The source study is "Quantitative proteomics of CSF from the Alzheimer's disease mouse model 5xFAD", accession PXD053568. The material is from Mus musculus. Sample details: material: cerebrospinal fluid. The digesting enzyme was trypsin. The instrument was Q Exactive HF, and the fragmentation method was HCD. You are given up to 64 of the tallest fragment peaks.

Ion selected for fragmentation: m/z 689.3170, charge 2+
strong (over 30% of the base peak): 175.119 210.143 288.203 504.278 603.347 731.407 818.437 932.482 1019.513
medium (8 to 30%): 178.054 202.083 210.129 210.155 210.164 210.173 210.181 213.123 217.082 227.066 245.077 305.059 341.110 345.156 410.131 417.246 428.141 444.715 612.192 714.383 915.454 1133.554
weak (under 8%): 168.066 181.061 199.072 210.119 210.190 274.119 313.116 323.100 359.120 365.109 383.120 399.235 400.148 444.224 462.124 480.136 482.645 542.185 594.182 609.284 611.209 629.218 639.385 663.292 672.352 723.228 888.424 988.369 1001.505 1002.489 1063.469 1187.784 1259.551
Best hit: EDNSNSQVSELR - 0.99
Mods: none
Formula: C53H88N18O25
Calculated mass: 1376.6168 Da
Mass error: +1.9 ppm
Matched intensity: 63%
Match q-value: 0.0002
Source protein: EF-hand calcium-binding domain-containing protein 14 (Efcab14, Q8BGQ6)
Position in protein: 351-362
Order taken from the database: E1-D2
Fragment matches:
175.119 → y1
288.203 → y2
417.246 → y3
504.278 → y4
603.347 → y5
731.407 → y6
818.437 → y7
932.482 → y8
1019.513 → y9
1133.554 → y10
245.077 → b2
359.120 → b3
399.235 → y3-18
714.383 → y6-17
915.454 → y8-17
1001.505 → y9-18
1002.489 → y9-17
227.066 → b2-18
341.110 → b3-18
428.141 → b4-18
542.185 → b5-18
629.218 → b6-18
217.082 → a2
202.083 → int. NS